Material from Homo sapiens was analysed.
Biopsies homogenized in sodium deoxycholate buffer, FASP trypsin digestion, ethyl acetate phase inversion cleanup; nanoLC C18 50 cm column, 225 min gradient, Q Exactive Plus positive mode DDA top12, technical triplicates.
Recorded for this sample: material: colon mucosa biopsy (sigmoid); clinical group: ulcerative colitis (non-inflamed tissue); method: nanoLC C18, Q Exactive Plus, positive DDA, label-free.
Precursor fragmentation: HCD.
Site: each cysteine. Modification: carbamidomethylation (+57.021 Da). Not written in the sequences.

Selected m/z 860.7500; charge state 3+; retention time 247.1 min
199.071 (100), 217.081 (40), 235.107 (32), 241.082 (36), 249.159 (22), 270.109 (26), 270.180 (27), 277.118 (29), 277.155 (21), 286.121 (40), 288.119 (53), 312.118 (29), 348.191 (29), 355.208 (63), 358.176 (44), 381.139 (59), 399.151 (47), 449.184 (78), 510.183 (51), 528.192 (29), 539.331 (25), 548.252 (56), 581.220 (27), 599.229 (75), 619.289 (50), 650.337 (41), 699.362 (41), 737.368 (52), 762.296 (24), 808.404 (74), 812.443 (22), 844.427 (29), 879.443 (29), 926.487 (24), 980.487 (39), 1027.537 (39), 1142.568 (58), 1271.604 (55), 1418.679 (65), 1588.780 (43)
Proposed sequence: Q(+0.98)EASEAYLVGLFEDTNLCAIHAK
Estimated confidence: 85%
Next best: QEASEAYLVGLFEDTNLCAIHAK picked at isotope +1 [15%]
The 1 Da shift has two readings: isotope or deamidation.
Modifications: deamidation on Q1
Formula: C113H174N28O39S
Calculated mass: 2579.2214 Da
Error: +2.6 ppm
Share of listed intensity explained: 63%
Bond coverage: 11 of 22
Measured neutral mass: 2579.228 Da
Marked peaks (first sequence):
ion	m/z
internal-SE-H2O	199.071
internal-SE	217.081
internal-AY	235.107
b(2)-H2O	241.082
internal-YL-CO	249.159
internal-EAS-H2O	270.109
internal-LVG	270.180
internal-FE	277.118
internal-YL	277.155
internal-EAS	288.119
b(3)-H2O	312.118
internal-AYL	348.191
y(3)	355.208
b(4)-H2O	399.151
b(5)-H2O	528.192
y(5)	539.331
b(6)-H2O	599.229
y(6)	699.362
b(7)-H2O	762.296
y(7)	812.443
y(15)++	844.427
y(8)	926.487
y(9)	1027.537
y(10)	1142.568
y(11)	1271.604
y(12)	1418.679
y(14)	1588.780